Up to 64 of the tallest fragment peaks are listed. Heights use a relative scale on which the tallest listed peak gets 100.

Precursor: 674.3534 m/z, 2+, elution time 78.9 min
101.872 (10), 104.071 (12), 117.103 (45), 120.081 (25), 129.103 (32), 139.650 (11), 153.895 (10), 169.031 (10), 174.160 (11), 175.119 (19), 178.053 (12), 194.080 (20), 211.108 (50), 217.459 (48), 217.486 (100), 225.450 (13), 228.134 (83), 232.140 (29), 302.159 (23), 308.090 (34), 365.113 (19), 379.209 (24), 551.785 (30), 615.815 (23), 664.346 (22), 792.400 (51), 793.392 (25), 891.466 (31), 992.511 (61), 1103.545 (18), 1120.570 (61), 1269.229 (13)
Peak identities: b2 (228.13) | y8 (992.51) | y9 (1120.57) | y6 (792.40) | b2-NH3 (211.11) | y7 (891.47) | y9-H2O++ (551.79) | y2 (232.14) | imm. F (120.08) | y3 (379.21) | y10-H2O++ (615.82) | y5 (664.35) | y1 (175.12) | y9-NH3 (1103.55)
Top candidate: VQQTVQD[Carbamidomethyl]LFGR
Reliability: 75%
Other contenders: another sequence or form (prob. 25%)
Observed mass: 1346.692 Da

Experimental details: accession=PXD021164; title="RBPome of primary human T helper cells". The material is from Homo sapiens. The study maps RNA-binding proteins (the RBPome) of primary T helper cells by UV crosslinking followed by oligo-dT RNA interactome capture and orthogonal organic phase separation. This human RNA interactome capture subset compares UV-crosslinked with non-crosslinked CD4+ T cell blasts cultured under TH0 conditions from separate donors, plus one induced regulatory T cell sample. Experimental condition: material: CD4+ T helper cells (TH0 culture); treatment: no UV crosslinking; extract: oligo-dT RNA interactome capture eluate, RNase treated. The proteins underwent trypsin digestion. Fragmentation was carried out by HCD, with Q Exactive HF as the instrument.